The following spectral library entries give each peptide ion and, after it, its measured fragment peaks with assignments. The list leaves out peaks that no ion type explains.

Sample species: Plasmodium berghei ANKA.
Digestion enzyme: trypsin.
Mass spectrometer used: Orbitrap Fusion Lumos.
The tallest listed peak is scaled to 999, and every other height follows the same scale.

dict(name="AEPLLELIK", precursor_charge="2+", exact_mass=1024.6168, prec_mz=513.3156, mz=np.array([102.0551, 129.1025, 147.1132, 173.0925, 183.1496, 201.0876, 211.1445, 356.2191, 373.2816, 413.2772, 453.2732, 566.3572, 615.4099, 728.4952, 825.5476]), relInt=np.array([149, 84, 131, 586, 226, 351, 198, 116, 77, 999, 240, 331, 354, 230, 684]), ion=["imm. E", "y1-H2O", "y1", "a2", "PL-CO internal", "b2", "PL internal", "LLE internal", "y3", "y7^2", "EPLL internal", "PLLEL internal", "y5", "y6", "y7"])
Posterior probability: 0.99

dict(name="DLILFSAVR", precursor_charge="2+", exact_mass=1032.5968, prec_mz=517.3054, mz=np.array([175.1195, 199.1812, 201.1241, 227.1763, 229.1191, 257.1620, 261.1612, 342.2039, 345.2263, 432.2583, 455.2883, 561.3149, 579.3270, 692.4113, 805.4951]), relInt=np.array([104, 128, 649, 65, 624, 39, 18, 253, 34, 205, 34, 20, 693, 999, 312]), ion=["y1", "LI-CO internal", "a2", "LI internal", "b2", "y2-NH3", "LF internal", "b3", "y3", "y4", "b4", "y5-H2O", "y5", "y6", "y7"])
Posterior probability: 0.99